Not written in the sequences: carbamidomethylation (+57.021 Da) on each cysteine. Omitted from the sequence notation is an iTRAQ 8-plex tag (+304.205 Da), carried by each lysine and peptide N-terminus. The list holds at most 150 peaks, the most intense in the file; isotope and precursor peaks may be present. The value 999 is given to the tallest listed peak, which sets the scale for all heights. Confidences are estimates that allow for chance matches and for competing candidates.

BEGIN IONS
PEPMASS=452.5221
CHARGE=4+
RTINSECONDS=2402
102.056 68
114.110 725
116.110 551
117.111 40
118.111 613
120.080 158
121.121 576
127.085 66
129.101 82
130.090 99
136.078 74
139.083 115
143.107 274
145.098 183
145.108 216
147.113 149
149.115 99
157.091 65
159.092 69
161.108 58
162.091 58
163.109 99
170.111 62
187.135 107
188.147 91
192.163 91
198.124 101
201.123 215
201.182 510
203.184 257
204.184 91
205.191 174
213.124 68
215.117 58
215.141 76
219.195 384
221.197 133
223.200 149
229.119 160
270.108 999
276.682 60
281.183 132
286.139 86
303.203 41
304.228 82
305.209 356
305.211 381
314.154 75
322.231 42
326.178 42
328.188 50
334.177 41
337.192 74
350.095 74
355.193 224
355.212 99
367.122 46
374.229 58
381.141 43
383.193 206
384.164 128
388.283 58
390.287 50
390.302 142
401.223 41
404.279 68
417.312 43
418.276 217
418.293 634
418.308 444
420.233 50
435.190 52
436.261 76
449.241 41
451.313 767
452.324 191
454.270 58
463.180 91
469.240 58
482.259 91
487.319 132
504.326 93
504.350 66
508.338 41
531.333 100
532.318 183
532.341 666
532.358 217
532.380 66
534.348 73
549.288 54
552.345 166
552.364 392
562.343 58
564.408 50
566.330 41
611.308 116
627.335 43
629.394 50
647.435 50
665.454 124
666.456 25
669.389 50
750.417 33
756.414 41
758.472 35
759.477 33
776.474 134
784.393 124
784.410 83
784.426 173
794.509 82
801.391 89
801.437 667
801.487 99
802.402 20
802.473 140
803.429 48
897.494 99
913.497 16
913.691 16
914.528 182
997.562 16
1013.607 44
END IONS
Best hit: LNPGDIVELTK, probability 0.99
Mods: only the fixed ones | Precursor error: -6.6 ppm | Intensity explained: 42% | Source protein: Vav guanine nucleotide exchange factor 1 (VAV1, A0ABI8AQY7) | Location: 620-630 | Taxon: Felis catus | Observed mass: 1806.059 Da
Peaks accounted for: Imm-E (102.056), reporter (114.110), reporter (116.110), reporter (117.111), reporter (118.111), reporter (121.121), int. PGD (270.108), y2++ (276.682), int. GDI (286.139), int. DIV (328.188), int. PGDI (383.193), a1 (390.302), b1 (418.293), int. PGDIV (482.259), a2 (504.350), b2 (532.341), y2-H2O (534.348), y7-H2O++ (552.345), y2 (552.364), int. PGDIVE (611.308), b3 (629.394), y3-H2O (647.435), y3 (665.454), y3 isotope (666.456), b4-NH3 (669.389), y4-H2O (776.474), b5-NH3 (784.410), y4 (794.509), b5 (801.437), b6-NH3 (897.494), b6 (914.528), b7 (1013.607)

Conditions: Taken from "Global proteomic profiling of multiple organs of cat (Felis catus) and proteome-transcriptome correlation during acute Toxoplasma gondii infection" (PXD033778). Organism: Felis catus. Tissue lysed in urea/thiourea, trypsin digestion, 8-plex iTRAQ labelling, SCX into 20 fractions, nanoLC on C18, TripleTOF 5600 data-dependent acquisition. Digestion: trypsin. MS instrument: TripleTOF 5600.